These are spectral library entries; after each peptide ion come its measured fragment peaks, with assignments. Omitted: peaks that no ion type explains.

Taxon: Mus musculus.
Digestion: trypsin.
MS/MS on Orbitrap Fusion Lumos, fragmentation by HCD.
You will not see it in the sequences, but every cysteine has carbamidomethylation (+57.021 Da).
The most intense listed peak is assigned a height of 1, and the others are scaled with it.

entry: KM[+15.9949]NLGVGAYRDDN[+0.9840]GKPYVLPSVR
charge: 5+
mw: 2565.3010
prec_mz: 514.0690
mz: [175.119,186.123,229.639,233.128,261.123,272.132,280.648,360.192,361.217,373.157,390.181,432.192,440.263,441.247,458.273,465.775,496.287,503.267,542.277,543.264,546.269,558.339,560.287,571.357,593.977,615.849,617.655,632.968,636.660,659.355,665.995,669.680,670.425,818.886,833.489,930.542]
abundance: [0.16,0.07,0.14,0.22,0.28,0.05,0.07,0.14,0.10,0.10,0.21,0.03,0.03,0.07,1.00,0.33,0.09,0.10,0.05,0.15,0.04,0.05,0.57,0.31,0.04,0.05,0.08,0.07,0.48,0.08,0.06,0.06,0.35,0.06,0.23,0.55]
assignment: ["y1","internal-GK","y4^2","internal-PY-CO","internal-PY","b5-NH3^2","b5^2","internal-PYV","y3","b3-NH3","b3","internal-M[+15.9949]NLG","y4-H2O","y4-NH3","y4","y8^2","b5-CH4SO","b4","b5-H2O","b5-NH3","b15^3","y10^2","b5","y5","y15^3","y11^2","y16^3","b17^3","y17^3","b6","b18^3","y18^3","y6","b15^2","y7","y8"]
Confidence in the match: strong

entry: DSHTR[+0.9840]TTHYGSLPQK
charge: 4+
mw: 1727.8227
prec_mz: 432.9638
mz: [147.112,175.071,186.615,198.123,221.092,225.098,226.118,239.114,257.160,258.145,275.172,290.113,301.130,308.125,322.115,340.125,354.216,372.225,441.174,460.205,460.697,465.247,469.212,485.307,542.232,570.742,579.254,613.765,614.260,622.769,629.365,792.427,920.392,929.489]
abundance: [0.12,0.04,0.34,0.13,0.04,0.08,0.44,0.06,0.18,0.33,0.14,0.04,0.04,0.05,0.07,0.11,0.03,1.00,0.06,0.05,0.07,0.06,0.08,0.05,0.05,0.14,0.10,0.12,0.16,0.09,0.13,0.09,0.05,0.04]
assignment: ["y1","a2","y3^2","internal-PQ-CO","b4^2","internal-SH","internal-PQ","internal-HT","y2-H2O","y2-NH3","y2","internal-YGS-H2O","internal-HY","internal-YGS","b3-H2O","b3","y3-H2O","y3","b4","b8-H2O^2","b8-NH3^2","y8^2","b8^2","y4","b9-NH3^2","b10-NH3^2","b10^2","b11-H2O^2","b11-NH3^2","b11^2","y6","y7","b8-NH3","y8"]
Confidence in the match: strong

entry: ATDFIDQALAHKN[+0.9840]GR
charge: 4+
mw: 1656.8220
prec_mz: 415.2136
mz: [145.097,155.081,157.133,173.092,175.119,181.109,185.128,199.072,201.123,209.103,217.082,229.119,232.140,235.107,244.093,244.129,263.102,266.162,270.108,288.119,306.664,315.131,322.187,330.138,342.183,347.168,364.149,376.188,398.726,407.194,434.243,435.186,475.263,489.762,555.785,612.323,683.358,796.450,867.478]
abundance: [0.18,0.20,0.13,0.13,0.33,0.05,0.05,0.12,0.24,0.15,0.12,0.12,1.00,0.55,0.21,0.07,0.19,0.14,0.34,0.35,0.45,0.19,0.07,0.07,0.35,0.74,0.09,0.06,0.22,0.21,0.20,0.11,0.42,0.27,0.23,0.40,0.46,0.11,0.11]
assignment: ["a2","b2-H2O","internal-AL-CO","b2","y1","internal-AH-CO","internal-AL","internal-TD-H2O","internal-ID-CO","internal-AH","internal-TD","internal-ID","y2","internal-DF-CO","internal-DQ","internal-KN[+0.9840]","internal-DF","internal-HK","b3-H2O","b3","y5^2","internal-DQA","internal-LAH","y3-NH3","y6^2","y3","internal-TDF","internal-DFI","y7^2","a4","y8^2","b4","y4","y9-NH3^2","y10^2","y5","y6","y7","y8"]
Confidence in the match: very strong